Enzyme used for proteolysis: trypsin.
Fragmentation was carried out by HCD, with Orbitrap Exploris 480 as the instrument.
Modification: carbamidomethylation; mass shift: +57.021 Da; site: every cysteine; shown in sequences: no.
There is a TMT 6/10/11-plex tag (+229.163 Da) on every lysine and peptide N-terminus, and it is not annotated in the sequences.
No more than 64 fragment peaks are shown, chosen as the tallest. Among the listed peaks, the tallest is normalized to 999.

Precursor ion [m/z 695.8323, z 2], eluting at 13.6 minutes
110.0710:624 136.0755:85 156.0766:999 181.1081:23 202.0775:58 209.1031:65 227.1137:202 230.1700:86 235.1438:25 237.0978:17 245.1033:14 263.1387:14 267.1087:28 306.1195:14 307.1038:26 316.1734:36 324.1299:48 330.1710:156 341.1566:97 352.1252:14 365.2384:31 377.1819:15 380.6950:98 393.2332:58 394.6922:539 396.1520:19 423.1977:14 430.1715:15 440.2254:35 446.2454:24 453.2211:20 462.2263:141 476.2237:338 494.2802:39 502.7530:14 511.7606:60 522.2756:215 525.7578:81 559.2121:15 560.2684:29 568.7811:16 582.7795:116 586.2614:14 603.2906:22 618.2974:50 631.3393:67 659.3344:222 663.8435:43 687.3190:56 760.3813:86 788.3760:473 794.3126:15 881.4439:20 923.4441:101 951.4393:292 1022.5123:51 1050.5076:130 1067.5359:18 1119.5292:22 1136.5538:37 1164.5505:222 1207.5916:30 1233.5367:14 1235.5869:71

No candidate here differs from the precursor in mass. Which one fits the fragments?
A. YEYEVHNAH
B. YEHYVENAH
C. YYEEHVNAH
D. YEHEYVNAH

YEHEYVNAH, labeled D. Ion types: b and y; matched: 11 for A, 12 for B, 13 for C and 18 for D.

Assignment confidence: secure
Peak labels:
110.07 imm H
136.08 imm Y
156.08 y1
209.10 y2-H2O
227.11 y2
230.17 cleaved tag
235.14 int. YV-CO
263.14 int. YV
267.11 int. EH
324.13 y3-NH3
341.16 y3
365.24 a1
377.18 int. YVN
393.23 b1
394.69 b4++
396.15 int. EHE
423.20 y4-NH3
430.17 int. HEY
440.23 y4
476.22 b5++
494.28 a2
522.28 b2
525.76 b6++
559.21 int. EHEY
582.78 b7++
586.26 y5-NH3
603.29 y5
618.30 b8++
631.34 a3
659.33 b3
687.32 p-NH3++
760.38 a4
788.38 b4
923.44 a5
951.44 b5
1022.51 a6
1050.51 b6
1136.55 a7
1164.55 b7
1207.59 a8
1235.59 b8